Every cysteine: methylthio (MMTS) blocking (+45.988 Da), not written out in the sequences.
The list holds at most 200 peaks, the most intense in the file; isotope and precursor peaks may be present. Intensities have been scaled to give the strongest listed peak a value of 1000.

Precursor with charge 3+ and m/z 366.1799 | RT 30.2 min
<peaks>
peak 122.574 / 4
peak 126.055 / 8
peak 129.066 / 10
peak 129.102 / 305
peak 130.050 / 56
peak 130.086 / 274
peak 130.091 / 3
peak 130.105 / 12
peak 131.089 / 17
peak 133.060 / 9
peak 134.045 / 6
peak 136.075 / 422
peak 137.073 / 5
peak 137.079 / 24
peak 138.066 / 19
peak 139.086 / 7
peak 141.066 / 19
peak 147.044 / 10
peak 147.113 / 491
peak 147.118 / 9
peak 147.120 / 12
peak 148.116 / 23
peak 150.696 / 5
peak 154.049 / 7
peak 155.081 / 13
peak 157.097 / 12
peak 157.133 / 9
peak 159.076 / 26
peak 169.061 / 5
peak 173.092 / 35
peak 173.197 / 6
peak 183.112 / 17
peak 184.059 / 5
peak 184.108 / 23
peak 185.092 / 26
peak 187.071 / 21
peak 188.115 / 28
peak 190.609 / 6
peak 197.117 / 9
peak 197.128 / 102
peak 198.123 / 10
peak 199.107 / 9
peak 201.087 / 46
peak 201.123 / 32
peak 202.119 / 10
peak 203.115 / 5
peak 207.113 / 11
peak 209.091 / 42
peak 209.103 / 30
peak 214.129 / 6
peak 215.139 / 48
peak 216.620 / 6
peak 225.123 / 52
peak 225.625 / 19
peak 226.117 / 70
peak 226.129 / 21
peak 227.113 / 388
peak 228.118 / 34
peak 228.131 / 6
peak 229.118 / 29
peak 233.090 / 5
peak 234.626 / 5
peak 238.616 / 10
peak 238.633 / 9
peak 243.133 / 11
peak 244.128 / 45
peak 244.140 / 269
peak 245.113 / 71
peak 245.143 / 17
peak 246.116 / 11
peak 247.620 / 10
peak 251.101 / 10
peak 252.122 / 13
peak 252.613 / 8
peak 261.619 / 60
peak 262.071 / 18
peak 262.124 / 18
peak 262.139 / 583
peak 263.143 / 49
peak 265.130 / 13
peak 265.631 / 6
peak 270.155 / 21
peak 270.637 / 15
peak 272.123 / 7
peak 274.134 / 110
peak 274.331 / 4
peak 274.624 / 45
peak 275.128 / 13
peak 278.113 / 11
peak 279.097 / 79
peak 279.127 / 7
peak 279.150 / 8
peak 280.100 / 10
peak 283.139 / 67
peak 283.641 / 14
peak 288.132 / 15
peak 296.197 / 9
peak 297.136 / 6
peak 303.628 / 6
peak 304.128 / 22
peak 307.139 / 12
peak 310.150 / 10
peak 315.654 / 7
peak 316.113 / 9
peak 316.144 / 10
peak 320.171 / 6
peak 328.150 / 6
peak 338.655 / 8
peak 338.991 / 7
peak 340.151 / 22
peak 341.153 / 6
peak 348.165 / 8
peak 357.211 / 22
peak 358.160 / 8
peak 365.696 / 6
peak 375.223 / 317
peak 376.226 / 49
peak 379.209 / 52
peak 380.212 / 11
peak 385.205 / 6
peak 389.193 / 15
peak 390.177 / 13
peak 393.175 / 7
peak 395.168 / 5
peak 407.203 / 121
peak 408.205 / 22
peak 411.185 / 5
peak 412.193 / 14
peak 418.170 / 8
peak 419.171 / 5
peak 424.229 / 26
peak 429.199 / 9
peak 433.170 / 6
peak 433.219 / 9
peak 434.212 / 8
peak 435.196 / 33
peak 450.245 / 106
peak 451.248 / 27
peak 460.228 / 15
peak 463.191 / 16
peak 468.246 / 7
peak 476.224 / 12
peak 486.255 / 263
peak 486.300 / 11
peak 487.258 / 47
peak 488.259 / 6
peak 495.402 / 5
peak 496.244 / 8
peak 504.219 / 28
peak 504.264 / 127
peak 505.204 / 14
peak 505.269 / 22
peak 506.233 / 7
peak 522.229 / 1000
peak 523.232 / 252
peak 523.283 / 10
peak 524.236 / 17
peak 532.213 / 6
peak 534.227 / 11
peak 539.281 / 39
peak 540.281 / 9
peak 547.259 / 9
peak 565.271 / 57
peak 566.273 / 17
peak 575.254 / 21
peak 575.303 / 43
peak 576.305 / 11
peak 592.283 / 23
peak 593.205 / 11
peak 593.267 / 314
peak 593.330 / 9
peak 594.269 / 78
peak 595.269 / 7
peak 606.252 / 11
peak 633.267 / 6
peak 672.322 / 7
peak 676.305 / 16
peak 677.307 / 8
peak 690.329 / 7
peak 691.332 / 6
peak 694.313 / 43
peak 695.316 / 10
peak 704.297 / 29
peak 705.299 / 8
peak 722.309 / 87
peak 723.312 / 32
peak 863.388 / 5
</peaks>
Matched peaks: y1 +K at 147.113 | y2 +D at 262.139 | y3 +L at 375.223 | y3(2+) at 188.115 | y4 +E at 504.264 | y5 +A at 575.303 | y6 +D at 690.329 | b2 +SR at 244.140 | b2(2+) at 122.574 | b3 +Y at 407.203 | b4 +D at 522.229 | b4(2+) at 261.619 | b5 +A at 593.267 | b5(2+) at 297.136 | b6 +E at 722.309 | y1-H2O at 129.102 | y1-NH3 at 130.086 | y2-H2O at 244.128 | y2-NH3 at 245.113 | y3-H2O at 357.211 | y4-H2O at 486.255 | y5-H2O(2+) at 279.150 | y6-H2O at 672.322 | y8-H2O(2+) at 496.244 | b2-H2O at 226.129 | b2-NH3 at 227.113 | b3-H2O at 389.193 | b3-NH3 at 390.177 | b4-H2O at 504.219 | b4-NH3 at 505.204 | b4-H2O(2+) at 252.613 | b5-H2O at 575.254 | b5-H2O(2+) at 288.132 | b6-H2O at 704.297 | a3 at 379.209 | a5 at 565.271 | a6 at 694.313 | internal-DA-CO at 159.076 | internal-AE-CO at 173.092 | internal-DA at 187.071 | internal-AE at 201.087 | internal-LD-CO at 201.123 | internal-EL-CO at 215.139 | internal-EL-H2O at 225.123 | internal-LD at 229.118 | internal-EL at 243.133 | internal-YD-CO at 251.101 | internal-YD at 279.097 | internal-DAE at 316.113 | internal-RY at 320.171 | internal-ELD-H2O at 340.151 | internal-ELD at 358.160 | internal-DAEL at 429.199 | internal-RYD at 435.196 | internal-RYDA at 506.233 | imm. Y at 136.075 | y1-NH3 M+1 at 131.089 | imm. Y M+1 at 137.079 | y1 M+1 at 148.116 | b2-NH3 M+1 at 228.118 | b2 M+1 at 245.143 | y2-NH3 M+1 at 246.116 | y2 M+1 at 263.143 | internal-YD M+1 at 280.100 | internal-ELD-H2O M+1 at 341.153 | y3 M+1 at 376.226 | a3 M+1 at 380.212 | b3 M+1 at 408.205 | y4-H2O M+1 at 487.258 | y4-H2O M+2 at 488.259 | y4 M+1 at 505.269 | b4 M+1 at 523.232 | b4 M+2 at 524.236 | a5 M+1 at 566.273 | y5 M+1 at 576.305 | b5 M+1 at 594.269 | b5 M+2 at 595.269 | y6 M+1 at 691.332 | a6 M+1 at 695.316 | b6-H2O M+1 at 705.299 | b6 M+1 at 723.312
Candidate peptides: {"SRYDAELDK": "99%"}
Modifications: none
Calculated monoisotopic mass: 1095.5197 Da
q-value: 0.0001
From protein: Putative rRNA methyltransferase (AXG93_1774s1070, A0A176W1Q6)
Species: Marchantia polymorpha

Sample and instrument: Source organism: Marchantia polymorpha. The peptides result from digestion with trypsin. Data were collected with HCD fragmentation on Orbitrap Exploris 480.